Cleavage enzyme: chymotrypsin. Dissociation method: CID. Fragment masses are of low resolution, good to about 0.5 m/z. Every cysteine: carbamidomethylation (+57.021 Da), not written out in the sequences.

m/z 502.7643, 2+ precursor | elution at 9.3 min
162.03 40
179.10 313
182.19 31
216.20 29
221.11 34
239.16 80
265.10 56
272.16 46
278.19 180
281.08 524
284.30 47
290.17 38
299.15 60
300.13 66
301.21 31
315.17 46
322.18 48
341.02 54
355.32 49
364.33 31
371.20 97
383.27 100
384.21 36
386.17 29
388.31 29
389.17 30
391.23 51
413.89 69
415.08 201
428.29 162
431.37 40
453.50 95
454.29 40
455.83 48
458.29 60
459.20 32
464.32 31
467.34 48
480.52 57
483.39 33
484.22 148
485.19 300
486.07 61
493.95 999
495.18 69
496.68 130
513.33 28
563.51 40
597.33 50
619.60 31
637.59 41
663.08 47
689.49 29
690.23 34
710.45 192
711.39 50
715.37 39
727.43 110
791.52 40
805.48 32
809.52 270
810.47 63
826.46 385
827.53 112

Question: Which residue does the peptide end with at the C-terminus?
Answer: Cysteine (C)

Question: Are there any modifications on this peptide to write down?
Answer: No, none to report.

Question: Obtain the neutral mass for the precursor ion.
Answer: Multiplying (m/z − 1.00728) by 2 gives a neutral mass of 1003.514 Da.

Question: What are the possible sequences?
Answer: QANKATLVC, 99%

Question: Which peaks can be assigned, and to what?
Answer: parent-H2O(2+) at 493.95, b8 at 826.46, y1 at 179.10, b8-NH3 at 809.52, b7-NH3 at 710.45, y2 at 278.19, b8 iso1 at 827.53, b7 at 727.43, b8-NH3 iso1 at 810.47, y3 at 391.23, b7-NH3 iso1 at 711.39, b6-NH3 at 597.33, y7 at 805.48, b2-H2O at 182.19, b5 at 513.33

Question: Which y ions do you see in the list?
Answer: y1, y2, y3 and y7.

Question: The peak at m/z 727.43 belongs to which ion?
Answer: The ion observed at m/z 727.43 is b7. It represents the first 7 residues (QANKATL), charge 1+.

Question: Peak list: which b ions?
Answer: b5, b7 and b8.

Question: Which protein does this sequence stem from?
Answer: Immunoglobulin lambda-1 light chain (P0DOX8), residues 130 to 138; number of other genes with the same peptide: 7.